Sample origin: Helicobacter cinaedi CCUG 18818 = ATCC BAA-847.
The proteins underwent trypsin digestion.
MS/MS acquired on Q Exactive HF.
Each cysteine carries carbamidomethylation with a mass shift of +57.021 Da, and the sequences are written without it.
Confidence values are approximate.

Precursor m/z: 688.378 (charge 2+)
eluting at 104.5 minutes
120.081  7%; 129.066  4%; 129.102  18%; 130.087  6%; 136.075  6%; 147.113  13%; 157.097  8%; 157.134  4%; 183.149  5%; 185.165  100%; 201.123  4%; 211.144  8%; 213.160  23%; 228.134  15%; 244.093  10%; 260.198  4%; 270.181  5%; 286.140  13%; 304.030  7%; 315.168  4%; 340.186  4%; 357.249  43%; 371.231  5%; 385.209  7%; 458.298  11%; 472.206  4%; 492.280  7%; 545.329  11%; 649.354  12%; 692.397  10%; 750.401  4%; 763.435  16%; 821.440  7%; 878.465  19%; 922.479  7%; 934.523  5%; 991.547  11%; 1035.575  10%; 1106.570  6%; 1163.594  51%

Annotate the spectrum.
a2 at 185.165 | y11 at 1163.594 | y3 at 357.249 | b2 at 213.160 | y8 at 878.465 | y1-H2O at 129.102 | y7 at 763.435 | int(IGD) at 286.140 | y1 at 147.113 | y5 at 545.329 | y9 at 991.547 | y4 at 458.298 | y6 at 692.397 | int(PL) at 211.144 | b4 at 385.209 | Imm-F at 120.081 | y10 at 1106.570 | y1-NH3 at 130.087 | int(PL-CO) at 183.149 | b3 at 270.181 | y2 at 260.198

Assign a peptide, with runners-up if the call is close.
VIGDIDAFSTPLK (0.99)